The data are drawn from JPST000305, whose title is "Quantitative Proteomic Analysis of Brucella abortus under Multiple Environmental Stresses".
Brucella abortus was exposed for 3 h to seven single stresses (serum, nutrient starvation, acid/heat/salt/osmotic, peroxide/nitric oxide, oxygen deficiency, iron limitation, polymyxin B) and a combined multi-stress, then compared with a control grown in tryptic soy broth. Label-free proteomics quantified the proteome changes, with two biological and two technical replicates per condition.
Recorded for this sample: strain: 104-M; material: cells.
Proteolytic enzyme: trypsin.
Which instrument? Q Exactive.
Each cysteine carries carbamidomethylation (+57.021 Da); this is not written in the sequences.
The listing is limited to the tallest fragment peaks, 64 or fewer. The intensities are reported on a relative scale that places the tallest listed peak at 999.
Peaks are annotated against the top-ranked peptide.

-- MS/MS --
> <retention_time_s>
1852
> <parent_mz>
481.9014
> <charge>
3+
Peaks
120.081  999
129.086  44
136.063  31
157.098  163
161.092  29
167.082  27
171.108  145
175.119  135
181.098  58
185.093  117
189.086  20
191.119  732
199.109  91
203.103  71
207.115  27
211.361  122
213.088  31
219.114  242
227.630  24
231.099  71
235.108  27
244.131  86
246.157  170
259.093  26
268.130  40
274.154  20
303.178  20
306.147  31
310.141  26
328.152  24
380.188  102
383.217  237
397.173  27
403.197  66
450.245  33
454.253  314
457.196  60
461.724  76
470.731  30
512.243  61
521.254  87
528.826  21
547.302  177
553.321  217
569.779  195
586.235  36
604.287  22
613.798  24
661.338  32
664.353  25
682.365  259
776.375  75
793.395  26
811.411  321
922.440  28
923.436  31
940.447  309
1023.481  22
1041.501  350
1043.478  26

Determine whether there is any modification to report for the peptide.
None to report.

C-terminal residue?
R = arginine.

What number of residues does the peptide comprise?
Number of residues: 13.

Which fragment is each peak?
175.119 [y_1 +R] | 246.157 [y_2 +A] | 383.217 [y_3 +H] | 454.253 [y_4 +A] | 227.630 [y_4++] | 553.321 [y_5 +V] | 682.365 [y_6 +E] | 811.411 [y_7 +E] | 940.447 [y_8 +E] | 470.731 [y_8++] | 1041.501 [y_9 +T] | 521.254 [y_9++] | 569.779 [y_10++ +P] | 380.188 [y_10+++] | 219.114 [b_2 +AF] | 306.147 [b_3 +S] | 403.197 [b_4 +P] | 664.353 [y_6-H2O] | 793.395 [y_7-H2O] | 922.440 [y_8-H2O] | 923.436 [y_8-NH3] | 461.724 [y_8-H2O++] | 1023.481 [y_9-H2O] | 512.243 [y_9-H2O++] | 604.287 [y_11-H2O++] | 1043.478 [b_10-H2O] | 191.119 [a_2] | 157.098 [int(SP-CO)] | 167.082 [int(SP-H2O)] | 181.098 [int(PT-H2O)] | 185.093 [int(SP)] | 199.109 [int(PT)] | 203.103 [int(TE-CO)] | 207.115 [int(FS-CO)] | 213.088 [int(TE-H2O)] | 231.099 [int(TE)] | 235.108 [int(FS)] | 259.093 [int(EE)] | 310.141 [int(PTE-H2O)] | 328.152 [int(PTE)] | 457.196 [int(PTEE)] | 586.235 [int(PTEEE)] | 120.081 [F immonium]

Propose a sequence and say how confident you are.
AFSPTEEEVAHAR
Probability: 99%
Close rivals: none